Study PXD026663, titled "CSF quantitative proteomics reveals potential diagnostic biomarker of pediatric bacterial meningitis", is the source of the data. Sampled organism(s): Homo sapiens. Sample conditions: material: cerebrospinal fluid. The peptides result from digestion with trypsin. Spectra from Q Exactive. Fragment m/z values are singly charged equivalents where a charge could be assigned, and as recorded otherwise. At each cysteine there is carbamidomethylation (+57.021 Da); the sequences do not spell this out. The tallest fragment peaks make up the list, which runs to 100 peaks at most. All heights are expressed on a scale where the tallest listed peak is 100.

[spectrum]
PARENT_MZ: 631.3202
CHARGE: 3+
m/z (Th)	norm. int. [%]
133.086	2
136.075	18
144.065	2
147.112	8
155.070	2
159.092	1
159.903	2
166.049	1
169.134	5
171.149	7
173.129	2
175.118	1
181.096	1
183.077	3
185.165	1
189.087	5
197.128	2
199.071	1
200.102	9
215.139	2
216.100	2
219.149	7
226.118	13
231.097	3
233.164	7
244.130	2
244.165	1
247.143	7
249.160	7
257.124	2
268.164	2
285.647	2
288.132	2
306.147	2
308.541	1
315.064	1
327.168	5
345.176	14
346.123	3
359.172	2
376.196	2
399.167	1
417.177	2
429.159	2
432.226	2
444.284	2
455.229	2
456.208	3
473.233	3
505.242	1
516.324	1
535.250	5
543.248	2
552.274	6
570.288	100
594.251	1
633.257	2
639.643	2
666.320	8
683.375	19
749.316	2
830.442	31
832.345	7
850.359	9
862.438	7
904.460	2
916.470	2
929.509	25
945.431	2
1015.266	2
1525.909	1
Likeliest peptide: AQGFTEDTIVFLPQTD[-18.0106]K
Reliability: probable
Other possibilities: AQGFTEDTIVFLPQT[-18.0106]DK, unlikely
The doubt is over which residue is modified.
Mods: dehydration on D16 | Molecular formula: C86H130N20O28 | Error: +1.3 ppm | Backbone bonds with an ion: 13 of 16 | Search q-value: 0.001 | Source protein: Prostaglandin-H2 D-isomerase (PTGDS, P41222) | Residues: 169-185 | Observed mass: 1890.939 Da | Order not fixed by the main ion series: A1-Q2, F4-T5, E6-D7
Identified fragments under the best match:
* 147.112 = y1
* 183.077 = b2-NH3
* 197.128 = int TI-H2O
* 199.071 = int TD[-18.0106]
* 200.102 = b2
* 215.139 = int TI
* 219.149 = int VF-CO
* 226.118 = y2-H2O
* 231.097 = int TE
* 244.130 = y2
* 247.143 = int VF
* 257.124 = b3
* 285.647 = y5^2
* 288.132 = int GFT-H2O
* 306.147 = int GFT
* 327.168 = y3-H2O
* 345.176 = y3
* 346.123 = int TED
* 455.229 = y4-H2O
* 456.208 = y4-NH3
* 473.233 = y4
* 505.242 = b5
* 552.274 = y5-H2O
* 570.288 = y5
* 683.375 = y6
* 749.316 = b7
* 830.442 = y7
* 832.345 = b8-H2O
* 850.359 = b8
* 929.509 = y8
* 945.431 = b9-H2O